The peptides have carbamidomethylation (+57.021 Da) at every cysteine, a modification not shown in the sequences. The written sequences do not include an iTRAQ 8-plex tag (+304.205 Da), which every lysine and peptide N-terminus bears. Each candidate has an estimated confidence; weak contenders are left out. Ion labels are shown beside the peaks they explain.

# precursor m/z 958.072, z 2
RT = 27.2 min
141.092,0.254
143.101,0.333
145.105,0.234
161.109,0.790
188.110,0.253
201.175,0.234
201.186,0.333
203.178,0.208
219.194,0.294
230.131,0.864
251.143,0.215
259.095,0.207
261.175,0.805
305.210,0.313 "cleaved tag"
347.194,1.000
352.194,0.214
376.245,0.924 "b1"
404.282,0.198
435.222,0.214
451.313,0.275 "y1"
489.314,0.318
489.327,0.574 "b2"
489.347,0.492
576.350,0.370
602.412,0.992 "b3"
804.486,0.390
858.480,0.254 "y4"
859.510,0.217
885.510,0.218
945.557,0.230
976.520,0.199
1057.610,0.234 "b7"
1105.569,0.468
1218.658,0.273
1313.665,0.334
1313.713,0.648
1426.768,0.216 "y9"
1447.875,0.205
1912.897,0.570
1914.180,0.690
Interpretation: ALLPEQTPFYK
Confidence in the match: near certain, 99%
Modified residues: only the fixed ones; Monoisotopic mass: 1914.1076 Da; Matched intensity: 24%; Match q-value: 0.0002; Precursor neutral mass: 1914.129 Da

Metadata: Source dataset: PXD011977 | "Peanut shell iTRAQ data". The sample was obtained from Arachis hypogaea. The sample was digested using trypsin. Instrument: TripleTOF 5600.